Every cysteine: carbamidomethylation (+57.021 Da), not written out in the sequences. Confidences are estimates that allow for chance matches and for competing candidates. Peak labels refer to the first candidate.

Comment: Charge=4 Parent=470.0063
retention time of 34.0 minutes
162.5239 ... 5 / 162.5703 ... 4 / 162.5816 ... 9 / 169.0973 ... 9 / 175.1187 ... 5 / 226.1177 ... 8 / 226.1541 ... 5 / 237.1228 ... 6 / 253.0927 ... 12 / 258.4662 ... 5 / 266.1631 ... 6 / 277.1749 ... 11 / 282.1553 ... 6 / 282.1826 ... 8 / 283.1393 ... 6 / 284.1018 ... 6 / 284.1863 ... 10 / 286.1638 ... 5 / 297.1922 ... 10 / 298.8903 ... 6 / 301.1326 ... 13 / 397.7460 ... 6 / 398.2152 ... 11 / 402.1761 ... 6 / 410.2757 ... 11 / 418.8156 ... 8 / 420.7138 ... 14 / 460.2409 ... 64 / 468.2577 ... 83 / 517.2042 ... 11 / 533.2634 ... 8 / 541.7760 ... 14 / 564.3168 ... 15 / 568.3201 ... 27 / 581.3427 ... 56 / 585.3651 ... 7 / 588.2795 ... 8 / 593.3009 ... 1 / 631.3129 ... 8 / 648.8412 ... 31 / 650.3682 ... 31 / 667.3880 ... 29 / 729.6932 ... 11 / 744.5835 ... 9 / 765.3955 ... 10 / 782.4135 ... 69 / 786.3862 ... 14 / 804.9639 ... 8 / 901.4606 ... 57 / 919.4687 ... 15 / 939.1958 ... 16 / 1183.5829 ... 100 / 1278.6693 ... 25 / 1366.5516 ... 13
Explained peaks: 398.2152 = y3+, 568.3201 = y5+, 667.3880 = y6+, 782.4135 = y7+, 919.4687 = y8+, 460.2409 = y8++, 541.7760 = y9++, 1183.5829 = y10+, 648.8412 = y11++, 468.2577 = b5+, 581.3427 = b6+, 266.1631 = y2-H2O+, 650.3682 = y6-NH3+, 765.3955 = y7-NH3+, 901.4606 = y8-H2O+, 533.2634 = y9-NH3++, 1278.6693 = y11-H2O+, 282.1553 = b3-H2O+, 283.1393 = b3-NH3+, 226.1177 = b5-NH3++, 564.3168 = b6-NH3+, 169.0973 = int PA, 226.1541 = int KP, 253.0927 = int HD, 282.1826 = int PAI, 297.1922 = int KPA, 402.1761 = int TYH, 410.2757 = int KPAI, 517.2042 = int TYHD
Likeliest peptide: GNKPAILTYHDVGLNHK
Certainty: secure
PTMs: none; Formula: C84H133N25O24; Precursor mass error: +0.3 ppm; Intensity explained: 78%; Measured neutral mass: 1875.996 Da; Order taken from the database: G1-A5, G13-L14, N15-K17

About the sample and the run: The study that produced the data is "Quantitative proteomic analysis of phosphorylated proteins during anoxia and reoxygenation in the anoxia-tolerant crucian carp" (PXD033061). The biological source of the sample is Carassius carassius. Experimental condition: material: brain; extract: phosphopeptides (TiO2 enrichment). The protease here was trypsin. Instrument used: Q Exactive.